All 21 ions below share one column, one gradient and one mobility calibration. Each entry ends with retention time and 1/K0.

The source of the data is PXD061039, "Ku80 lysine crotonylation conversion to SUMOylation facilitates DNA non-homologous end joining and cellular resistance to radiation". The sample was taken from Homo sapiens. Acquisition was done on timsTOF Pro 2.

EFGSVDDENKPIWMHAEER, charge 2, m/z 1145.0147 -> 1/K0 1.225, RT 33.4 min
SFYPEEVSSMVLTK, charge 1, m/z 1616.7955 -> 1/K0 0.805, RT 58.1 min
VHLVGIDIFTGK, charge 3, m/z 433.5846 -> 1/K0 0.762, RT 53.8 min
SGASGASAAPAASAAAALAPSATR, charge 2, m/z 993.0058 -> 1/K0 1.203, RT 32.9 min
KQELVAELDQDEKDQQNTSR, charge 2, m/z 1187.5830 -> 1/K0 1.232, RT 15.5 min
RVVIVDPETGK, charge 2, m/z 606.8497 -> 1/K0 0.934, RT 12.4 min
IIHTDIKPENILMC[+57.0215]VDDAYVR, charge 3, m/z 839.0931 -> 1/K0 0.988, RT 60.6 min
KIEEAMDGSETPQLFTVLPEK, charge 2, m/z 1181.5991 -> 1/K0 1.281, RT 56.8 min
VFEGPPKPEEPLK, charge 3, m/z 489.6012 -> 1/K0 0.853, RT 22.1 min
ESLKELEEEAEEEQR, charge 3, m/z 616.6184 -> 1/K0 0.869, RT 33.7 min
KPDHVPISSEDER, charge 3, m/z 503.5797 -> 1/K0 0.785, RT 5.9 min
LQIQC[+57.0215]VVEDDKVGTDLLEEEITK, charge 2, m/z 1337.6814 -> 1/K0 1.352, RT 71.1 min
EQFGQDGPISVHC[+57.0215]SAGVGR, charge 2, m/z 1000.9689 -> 1/K0 1.164, RT 24.8 min
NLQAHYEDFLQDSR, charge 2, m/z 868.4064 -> 1/K0 1.127, RT 34.6 min
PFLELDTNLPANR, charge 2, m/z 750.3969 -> 1/K0 1.040, RT 53.0 min
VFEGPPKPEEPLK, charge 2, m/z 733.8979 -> 1/K0 1.020, RT 22.0 min
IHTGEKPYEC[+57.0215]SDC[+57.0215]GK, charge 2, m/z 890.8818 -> 1/K0 1.050, RT 4.3 min
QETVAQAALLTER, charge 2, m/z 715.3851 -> 1/K0 1.007, RT 31.9 min
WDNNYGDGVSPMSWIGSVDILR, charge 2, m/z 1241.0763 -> 1/K0 1.291, RT 84.8 min
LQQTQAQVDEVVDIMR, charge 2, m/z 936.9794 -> 1/K0 1.137, RT 53.3 min
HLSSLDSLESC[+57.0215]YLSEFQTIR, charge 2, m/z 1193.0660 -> 1/K0 1.287, RT 73.2 min